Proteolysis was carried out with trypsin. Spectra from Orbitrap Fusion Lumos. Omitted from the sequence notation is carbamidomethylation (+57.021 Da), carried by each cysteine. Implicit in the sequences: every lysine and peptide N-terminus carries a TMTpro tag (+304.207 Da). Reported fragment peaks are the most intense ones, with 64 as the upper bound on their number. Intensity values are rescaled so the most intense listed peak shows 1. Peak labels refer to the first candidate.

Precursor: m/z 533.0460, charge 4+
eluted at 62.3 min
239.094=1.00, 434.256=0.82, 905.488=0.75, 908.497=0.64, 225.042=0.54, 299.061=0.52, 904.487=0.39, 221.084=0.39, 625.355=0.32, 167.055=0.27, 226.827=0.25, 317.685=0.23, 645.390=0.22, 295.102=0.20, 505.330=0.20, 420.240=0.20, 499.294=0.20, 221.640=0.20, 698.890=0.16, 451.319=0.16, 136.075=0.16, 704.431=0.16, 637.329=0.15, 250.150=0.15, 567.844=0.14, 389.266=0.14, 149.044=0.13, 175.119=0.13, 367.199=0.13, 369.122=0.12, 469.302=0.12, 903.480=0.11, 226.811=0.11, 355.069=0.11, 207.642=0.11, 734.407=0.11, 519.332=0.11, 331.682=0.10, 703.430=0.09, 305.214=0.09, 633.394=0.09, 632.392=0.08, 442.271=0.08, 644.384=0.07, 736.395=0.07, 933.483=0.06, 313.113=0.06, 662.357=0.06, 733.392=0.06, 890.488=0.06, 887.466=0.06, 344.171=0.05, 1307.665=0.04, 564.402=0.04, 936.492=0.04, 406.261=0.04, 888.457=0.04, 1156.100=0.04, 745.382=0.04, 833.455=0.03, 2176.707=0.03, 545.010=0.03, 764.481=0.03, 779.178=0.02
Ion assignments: y(8)^2+ = 625.36, b(2) = 499.29, b(1)^2+ = 221.64, y(9)^2+ = 698.89, Imm-Y = 136.08, b(2)^2+ = 250.15, y(7)^2+ = 567.84, y(4)^2+ = 389.27, y(1) = 175.12, b(4)^2+ = 367.20, y(10)^2+ = 734.41, b(3)^2+ = 331.68, cleaved tag = 305.21, b(1) = 442.27, b(3) = 662.36, b(4) = 733.39
Sequences that fit:
  HGYAFN[+0.9840]ELDLGKR [secure]
Mods: deamidation on N6 | Theoretical neutral mass: 2128.1562 Da | Error: -0.6 ppm | Bonds covered: 8 of 12 | Residues whose order the peaks leave open: E7-D9, L10-K12